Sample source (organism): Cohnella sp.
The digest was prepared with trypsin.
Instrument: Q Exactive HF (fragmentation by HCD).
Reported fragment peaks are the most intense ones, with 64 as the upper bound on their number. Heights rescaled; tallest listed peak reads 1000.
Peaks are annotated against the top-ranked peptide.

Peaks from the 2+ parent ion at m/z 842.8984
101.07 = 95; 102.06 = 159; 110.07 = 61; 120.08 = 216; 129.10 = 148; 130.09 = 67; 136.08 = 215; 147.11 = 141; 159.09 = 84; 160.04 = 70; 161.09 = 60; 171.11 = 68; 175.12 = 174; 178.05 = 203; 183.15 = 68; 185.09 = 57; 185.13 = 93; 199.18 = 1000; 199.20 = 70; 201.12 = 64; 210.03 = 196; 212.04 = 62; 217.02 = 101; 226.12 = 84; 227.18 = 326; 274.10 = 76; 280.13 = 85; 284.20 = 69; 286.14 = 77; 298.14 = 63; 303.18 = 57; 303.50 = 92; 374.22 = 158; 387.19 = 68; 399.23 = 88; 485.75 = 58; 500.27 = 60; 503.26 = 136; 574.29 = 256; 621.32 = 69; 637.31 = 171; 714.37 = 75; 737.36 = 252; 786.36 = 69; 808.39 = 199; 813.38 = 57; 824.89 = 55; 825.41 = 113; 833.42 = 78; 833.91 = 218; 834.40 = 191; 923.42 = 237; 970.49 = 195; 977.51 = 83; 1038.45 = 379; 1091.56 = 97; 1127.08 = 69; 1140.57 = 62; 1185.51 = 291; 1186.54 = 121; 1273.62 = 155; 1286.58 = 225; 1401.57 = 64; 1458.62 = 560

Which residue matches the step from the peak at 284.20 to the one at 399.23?
A difference of 115.03 is observed; it matches aspartate (D), residue mass 115.03.

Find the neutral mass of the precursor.
1683.782 Da. Working: subtract the proton mass 1.00728 from the m/z, then multiply by 2.

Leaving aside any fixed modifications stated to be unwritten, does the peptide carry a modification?
None.

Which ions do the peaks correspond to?
175.12 is y1 +R | 303.18 is y2 +Q | 374.22 is y3 +A | 503.26 is y4 +E | 574.29 is y5 +A | 737.36 is y6 +Y | 808.39 is y7 +A | 923.42 is y8 +D | 1038.45 is y9 +D | 1185.51 is y10 +F | 1286.58 is y11 +T | 1458.62 is y13 +GD | 786.36 is y14++ +I | 227.18 is b2 +LI | 284.20 is b3 +G | 399.23 is b4 +D | 500.27 is b5 +T | 199.18 is a2 | 171.11 is internal IG | 274.10 is internal GDT | 286.14 is internal IGD | 387.19 is internal IGDT | 101.07 is Imm-Q | 102.06 is Imm-E | 120.08 is Imm-F | 136.08 is Imm-Y

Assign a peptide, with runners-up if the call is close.
LIGDTFDDAYAEAQR, probability 0.99

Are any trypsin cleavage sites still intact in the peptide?
There are none.

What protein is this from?
L-threonine dehydratase (ilvA, A0ABT6TPM2, Cohnella hashimotonis), residues 119 to 133.

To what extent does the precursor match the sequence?
The error is +4.9 ppm, given a calculated m/z of 842.8943.

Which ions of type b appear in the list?
b2, b3, b4 and b5.